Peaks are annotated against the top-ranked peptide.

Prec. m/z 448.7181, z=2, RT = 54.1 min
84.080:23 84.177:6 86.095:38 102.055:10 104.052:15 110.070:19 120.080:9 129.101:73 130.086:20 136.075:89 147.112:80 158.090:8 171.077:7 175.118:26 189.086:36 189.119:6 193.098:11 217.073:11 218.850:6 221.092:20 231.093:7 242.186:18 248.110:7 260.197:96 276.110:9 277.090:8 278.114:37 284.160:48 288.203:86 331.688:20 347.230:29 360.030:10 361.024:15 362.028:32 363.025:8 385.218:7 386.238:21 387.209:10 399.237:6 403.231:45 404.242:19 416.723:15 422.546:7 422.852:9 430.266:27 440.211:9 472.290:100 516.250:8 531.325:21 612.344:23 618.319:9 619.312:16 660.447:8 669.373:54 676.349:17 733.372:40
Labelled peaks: 86.095 is imm L/I; 104.052 is imm M; 136.075 is imm Y; 158.090 is y1-NH3; 175.118 is y1; 193.098 is a2; 221.092 is b2; 278.114 is b3; 288.203 is y2; 440.211 is precursor-NH3++; 472.290 is y4; 612.344 is y6-CH4SO; 619.312 is y5; 676.349 is y6; 733.372 is y7
Possible identities: {"YGGM[+15.9949]PSLR": 0.99}
Modified residues: oxidation on M4; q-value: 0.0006; Neutral mass: 895.422 Da

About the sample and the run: Conditions of this sample: organism: Saccharomyces cerevisiae. Digestion protease: trypsin. Fragmentation: HCD.